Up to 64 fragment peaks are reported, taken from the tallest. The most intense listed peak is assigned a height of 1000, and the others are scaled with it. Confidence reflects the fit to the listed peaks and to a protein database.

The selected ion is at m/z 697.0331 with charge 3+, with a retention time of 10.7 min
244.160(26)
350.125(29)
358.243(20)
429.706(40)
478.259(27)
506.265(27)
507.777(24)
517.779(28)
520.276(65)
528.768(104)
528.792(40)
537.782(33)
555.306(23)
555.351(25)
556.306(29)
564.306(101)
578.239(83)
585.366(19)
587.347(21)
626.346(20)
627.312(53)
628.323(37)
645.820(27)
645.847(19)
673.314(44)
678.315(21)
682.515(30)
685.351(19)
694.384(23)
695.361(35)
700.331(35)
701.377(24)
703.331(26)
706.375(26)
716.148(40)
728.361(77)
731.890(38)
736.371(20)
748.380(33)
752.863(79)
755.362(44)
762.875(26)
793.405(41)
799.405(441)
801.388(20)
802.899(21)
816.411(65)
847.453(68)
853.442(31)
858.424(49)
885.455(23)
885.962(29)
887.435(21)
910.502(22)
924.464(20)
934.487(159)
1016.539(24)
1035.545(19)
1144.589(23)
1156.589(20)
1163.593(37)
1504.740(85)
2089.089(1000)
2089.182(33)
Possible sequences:
- AVNRADTAKEVSFDVELPK (high, 90%)
Modified residues: none | Molecular formula: C91H149N25O31 | Calculated mass: 2088.0851 Da | Precursor mass error: -3.7 ppm | Matched intensity: 62% | Cleavages seen: 8 of 18 | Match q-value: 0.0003 | Order not fixed by the main ion series: A1-D6, K9-E10, V15-K19
Fragment assignments:
b10++ 528.768
y5+ 585.366
b6+ 627.312
y11++ 645.847
b13++ 695.361
b7+ 728.361
y13++ 731.890
b14++ 752.863
b15-H2O++ 793.405
b8+ 799.405
y15-NH3++ 816.411
y7+ 847.453
b16-NH3++ 858.424
y8+ 934.487
y9-NH3+ 1016.539
y10-H2O+ 1144.589
b14+ 1504.740
prec+ 2089.089

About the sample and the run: Proteins were subjected to digestion with trypsin.